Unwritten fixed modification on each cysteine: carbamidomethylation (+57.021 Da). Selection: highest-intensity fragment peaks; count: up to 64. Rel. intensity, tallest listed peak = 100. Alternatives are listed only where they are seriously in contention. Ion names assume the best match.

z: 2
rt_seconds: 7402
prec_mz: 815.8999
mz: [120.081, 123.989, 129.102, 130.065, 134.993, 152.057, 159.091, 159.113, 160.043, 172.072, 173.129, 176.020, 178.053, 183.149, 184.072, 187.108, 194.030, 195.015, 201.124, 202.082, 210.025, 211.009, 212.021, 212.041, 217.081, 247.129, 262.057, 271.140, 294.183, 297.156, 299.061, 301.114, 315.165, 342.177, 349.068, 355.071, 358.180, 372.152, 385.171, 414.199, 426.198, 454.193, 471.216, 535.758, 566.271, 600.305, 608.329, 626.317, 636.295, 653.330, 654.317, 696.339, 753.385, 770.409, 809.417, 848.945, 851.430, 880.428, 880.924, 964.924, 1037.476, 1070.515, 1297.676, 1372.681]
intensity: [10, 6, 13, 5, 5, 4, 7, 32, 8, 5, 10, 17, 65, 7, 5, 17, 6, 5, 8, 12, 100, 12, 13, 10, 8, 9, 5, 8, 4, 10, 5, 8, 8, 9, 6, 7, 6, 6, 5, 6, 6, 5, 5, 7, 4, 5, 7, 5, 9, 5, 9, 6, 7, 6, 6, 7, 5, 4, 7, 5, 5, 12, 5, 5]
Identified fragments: [(129.102, "a2"), (1070.515, "b11"), (342.177, "b4"), (247.129, "y2"), (654.317, "b7-17"), (271.140, "b3"), (753.385, "b8-17"), (809.417, "b9-18"), (770.409, "b8"), (454.193, "b5-17"), (471.216, "b5"), (653.330, "b7-18")]
Best hit: VGNAESIVGNEINSID (90%)
Precursor error: +0.4 ppm
Bonds covered: 6 of 15
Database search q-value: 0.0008
Measured neutral mass: 1629.785 Da

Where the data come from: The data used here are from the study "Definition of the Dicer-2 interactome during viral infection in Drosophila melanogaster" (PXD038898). Source organism: Drosophila melanogaster. Sample conditions: material: whole adult flies; extract: anti-GFP immunoprecipitate. Proteins were proteolysed with trypsin. Instrument used: Q Exactive.